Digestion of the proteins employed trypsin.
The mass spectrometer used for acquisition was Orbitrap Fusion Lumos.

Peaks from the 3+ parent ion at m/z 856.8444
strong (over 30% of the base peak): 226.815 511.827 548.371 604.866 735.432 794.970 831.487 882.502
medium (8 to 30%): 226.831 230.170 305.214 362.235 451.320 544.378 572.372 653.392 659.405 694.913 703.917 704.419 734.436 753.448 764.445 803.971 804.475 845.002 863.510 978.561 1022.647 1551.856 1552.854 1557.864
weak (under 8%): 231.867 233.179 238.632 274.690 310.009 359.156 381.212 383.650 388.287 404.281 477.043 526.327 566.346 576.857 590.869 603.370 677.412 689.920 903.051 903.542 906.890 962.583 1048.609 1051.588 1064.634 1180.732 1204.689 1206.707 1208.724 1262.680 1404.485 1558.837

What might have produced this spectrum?
1) (tmtpro)-VK(tmtpro)ADWPTVTVVSEPK(tmtpro)	0.99

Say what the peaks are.
m/z 274.69: y2²⁺
m/z 305.21: cleaved tag
m/z 404.28: b1
m/z 451.32: y1
m/z 511.83: b4²⁺
m/z 548.37: y2
m/z 604.87: b5²⁺
m/z 653.39: b6²⁺
m/z 659.41: y3-H2O
m/z 677.41: y3
m/z 694.91: b7-H2O²⁺
m/z 703.92: b7²⁺
m/z 704.42: b7²⁺ 13C
m/z 753.45: b8²⁺
m/z 764.45: y4
m/z 794.97: b9-H2O²⁺
m/z 803.97: b9²⁺
m/z 804.48: b9²⁺ 13C
m/z 845.00: b10-NH3²⁺
m/z 863.51: y5
m/z 903.05: b11²⁺
m/z 962.58: y6
m/z 1022.65: b4
m/z 1180.73: a5
m/z 1208.72: b5